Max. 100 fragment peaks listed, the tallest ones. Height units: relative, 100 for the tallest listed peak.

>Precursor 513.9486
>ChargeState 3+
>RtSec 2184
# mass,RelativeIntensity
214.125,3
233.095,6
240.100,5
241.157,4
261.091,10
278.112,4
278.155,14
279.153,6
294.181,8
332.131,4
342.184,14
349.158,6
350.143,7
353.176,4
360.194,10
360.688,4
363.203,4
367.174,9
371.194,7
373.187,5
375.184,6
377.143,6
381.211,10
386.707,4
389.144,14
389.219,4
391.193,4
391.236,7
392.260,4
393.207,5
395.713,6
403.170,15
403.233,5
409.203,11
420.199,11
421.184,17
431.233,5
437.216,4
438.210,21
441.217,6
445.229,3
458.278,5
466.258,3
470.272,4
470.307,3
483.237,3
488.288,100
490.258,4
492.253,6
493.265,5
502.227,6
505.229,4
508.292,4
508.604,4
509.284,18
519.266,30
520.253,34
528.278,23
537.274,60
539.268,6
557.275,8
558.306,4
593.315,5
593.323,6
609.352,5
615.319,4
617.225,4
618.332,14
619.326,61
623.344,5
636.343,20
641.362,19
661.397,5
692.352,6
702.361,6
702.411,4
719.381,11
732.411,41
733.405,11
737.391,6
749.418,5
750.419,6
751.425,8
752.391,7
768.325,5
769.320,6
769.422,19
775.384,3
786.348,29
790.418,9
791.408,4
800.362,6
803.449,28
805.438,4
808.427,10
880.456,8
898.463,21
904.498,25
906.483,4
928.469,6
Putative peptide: QHTAVVTAIMPLMK
Probability: 0.99
Calculated monoisotopic mass: 1538.8313 Da | Error: -4.7 ppm | Matched intensity: 55% | Cleavages seen: 10 of 13 | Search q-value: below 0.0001 | Precursor neutral mass: 1538.824 Da | Order taken from the database: Q1-T3, M13-K14
Ions assigned: y4 488.288; y5 619.326; b5 537.274; y6 732.411; b5-NH3 520.253; b5-H2O 519.266; y7 803.449; y8 904.498; b4 438.210; b6 636.343; a5 509.284; b4-NH3 421.184; y2 278.155; b6-H2O 618.332; int(IMP) 342.184; b7-H2O 719.381; b4-H2O 420.199; b7-H2O++ 360.194; b8 808.427; b8-H2O 790.418; b3 367.174; y3 391.236; b3-NH3 350.143; b7 737.391; b8-H2O++ 395.713; b3-H2O 349.158; b8-NH3 791.408; b7-NH3++ 360.688

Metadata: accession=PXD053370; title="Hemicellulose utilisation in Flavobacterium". Taxon: Flavobacterium sp. F52. Sample details: material: whole cells; medium: minimal A medium with glucose. Cleavage enzyme: trypsin. Recorded on Orbitrap Fusion.